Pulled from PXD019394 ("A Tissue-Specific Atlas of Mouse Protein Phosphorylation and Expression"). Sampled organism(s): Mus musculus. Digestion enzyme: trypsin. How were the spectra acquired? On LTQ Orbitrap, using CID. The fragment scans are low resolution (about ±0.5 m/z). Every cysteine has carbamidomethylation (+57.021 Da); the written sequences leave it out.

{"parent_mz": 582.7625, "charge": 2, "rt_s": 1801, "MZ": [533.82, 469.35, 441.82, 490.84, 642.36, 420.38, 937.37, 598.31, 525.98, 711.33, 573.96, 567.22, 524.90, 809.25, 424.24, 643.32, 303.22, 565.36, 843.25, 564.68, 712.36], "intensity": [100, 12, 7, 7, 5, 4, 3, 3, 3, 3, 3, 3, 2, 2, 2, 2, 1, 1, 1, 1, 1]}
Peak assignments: 303.22 y2 +QR, 567.22 y4 +PS[Phospho], 490.84 y7++ +HFE, 441.82 y7-H3PO4++, 469.35 b4 or y4-H3PO4, 533.82 precursor-H3PO4++, 573.96 precursor-H2O++
Assignment: LAHFEPS[Phospho]QR, confident
Modified residues: phosphorylation on S7
Formula: C48H74N15O17P
Error: -1.7 ppm
Cleavages seen: 3 of 8
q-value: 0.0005
From protein: ATP-dependent RNA helicase A (Dhx9, O70133)
Residues: 317-325
Taxon: Mus musculus
Measured neutral mass: 1163.510 Da
Stretches of unproven order: L1-A2, H3-E5, P6-S7, Q8-R9